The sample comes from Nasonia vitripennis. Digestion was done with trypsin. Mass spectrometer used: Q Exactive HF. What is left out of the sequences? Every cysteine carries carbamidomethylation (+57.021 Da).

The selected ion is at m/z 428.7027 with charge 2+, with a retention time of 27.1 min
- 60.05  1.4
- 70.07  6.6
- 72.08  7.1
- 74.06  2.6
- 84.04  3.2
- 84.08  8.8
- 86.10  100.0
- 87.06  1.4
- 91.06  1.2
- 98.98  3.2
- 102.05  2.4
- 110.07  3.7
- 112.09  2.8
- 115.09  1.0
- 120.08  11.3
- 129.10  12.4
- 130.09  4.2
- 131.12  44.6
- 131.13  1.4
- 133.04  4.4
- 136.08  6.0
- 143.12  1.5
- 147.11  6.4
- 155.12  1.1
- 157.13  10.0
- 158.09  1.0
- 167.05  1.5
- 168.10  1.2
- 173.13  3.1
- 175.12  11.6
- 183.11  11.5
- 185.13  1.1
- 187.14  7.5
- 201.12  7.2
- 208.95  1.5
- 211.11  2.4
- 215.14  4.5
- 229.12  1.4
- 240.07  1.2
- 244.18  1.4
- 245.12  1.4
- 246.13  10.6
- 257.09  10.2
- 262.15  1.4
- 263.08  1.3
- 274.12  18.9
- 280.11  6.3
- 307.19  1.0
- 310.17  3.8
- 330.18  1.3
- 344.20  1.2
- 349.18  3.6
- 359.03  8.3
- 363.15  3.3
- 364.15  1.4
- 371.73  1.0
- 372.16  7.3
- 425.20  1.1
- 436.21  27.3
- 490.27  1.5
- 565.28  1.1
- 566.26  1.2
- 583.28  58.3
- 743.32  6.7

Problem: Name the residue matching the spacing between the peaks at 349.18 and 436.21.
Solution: The gap comes to 87.03. The residue that fits is serine (S), residue mass 87.03.

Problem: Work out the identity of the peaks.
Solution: 175.12 y1, 262.15 y2, 349.18 y3, 436.21 y4, 583.28 y5, 743.32 y6, 372.16 y6++, 274.12 b2, 158.09 y1-NH3, 245.12 y2-NH3, 565.28 y5-H2O, 363.15 y6-H2O++, 246.13 a2, 60.05 immonium S, 86.10 immonium L/I, 112.09 immonium R-NH3, 120.08 immonium F, 133.04 immonium C(cam)

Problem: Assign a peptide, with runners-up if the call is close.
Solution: LCFSSSR [secure]

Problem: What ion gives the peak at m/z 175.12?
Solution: You are looking at y1 at m/z 175.12, which corresponds to the last residue (R), charge 1+.